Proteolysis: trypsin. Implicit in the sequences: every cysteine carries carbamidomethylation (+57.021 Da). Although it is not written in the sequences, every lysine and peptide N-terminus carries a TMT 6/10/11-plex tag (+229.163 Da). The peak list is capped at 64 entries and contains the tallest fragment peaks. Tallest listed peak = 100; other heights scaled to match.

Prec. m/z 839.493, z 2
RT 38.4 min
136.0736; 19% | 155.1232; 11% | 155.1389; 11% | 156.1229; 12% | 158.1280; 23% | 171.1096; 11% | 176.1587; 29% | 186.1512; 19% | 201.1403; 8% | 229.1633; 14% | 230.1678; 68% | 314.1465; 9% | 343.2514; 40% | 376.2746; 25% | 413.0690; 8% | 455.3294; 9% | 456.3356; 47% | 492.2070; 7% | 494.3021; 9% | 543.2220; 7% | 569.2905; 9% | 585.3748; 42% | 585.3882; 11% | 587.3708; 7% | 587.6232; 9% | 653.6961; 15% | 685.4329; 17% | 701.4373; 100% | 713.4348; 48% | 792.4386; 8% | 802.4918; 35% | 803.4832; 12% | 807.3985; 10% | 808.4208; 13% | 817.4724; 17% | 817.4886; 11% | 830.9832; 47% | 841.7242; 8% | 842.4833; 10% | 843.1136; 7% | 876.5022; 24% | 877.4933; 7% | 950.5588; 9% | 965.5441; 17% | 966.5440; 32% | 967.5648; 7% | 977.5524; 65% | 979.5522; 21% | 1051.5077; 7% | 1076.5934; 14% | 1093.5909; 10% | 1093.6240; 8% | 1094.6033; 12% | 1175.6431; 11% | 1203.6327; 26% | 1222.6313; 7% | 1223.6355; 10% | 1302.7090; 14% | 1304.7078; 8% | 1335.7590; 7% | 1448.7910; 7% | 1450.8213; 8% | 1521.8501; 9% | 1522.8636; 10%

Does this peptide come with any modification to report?
No, nothing to report.

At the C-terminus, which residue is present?
The residue is lysine (K).

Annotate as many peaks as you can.
ion	m/z
Y immonium	136.0736
tag ion	230.1678
b1	343.2514
y1	376.2746
b2	456.3356
b3	585.3748
y3-NH3	587.3708
y4	701.4373
b4	713.4348
y5	802.4918
prec-NH3²⁺	830.9832
b5	876.5022
y6	965.5441
b6	977.5524
y7-NH3	1076.5934
y7	1093.6240
a8	1175.6431
b8	1203.6327
y8	1222.6313
y8+i	1223.6355
b9	1302.7090
y9	1335.7590

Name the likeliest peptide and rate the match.
LIEQYTPEVK
ID confidence: 0.99

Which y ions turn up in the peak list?
y1, y4, y5, y6, y7, y8 and y9.

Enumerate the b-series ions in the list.
b1, b2, b3, b4, b5, b6, b8 and b9.

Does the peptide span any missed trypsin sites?
None.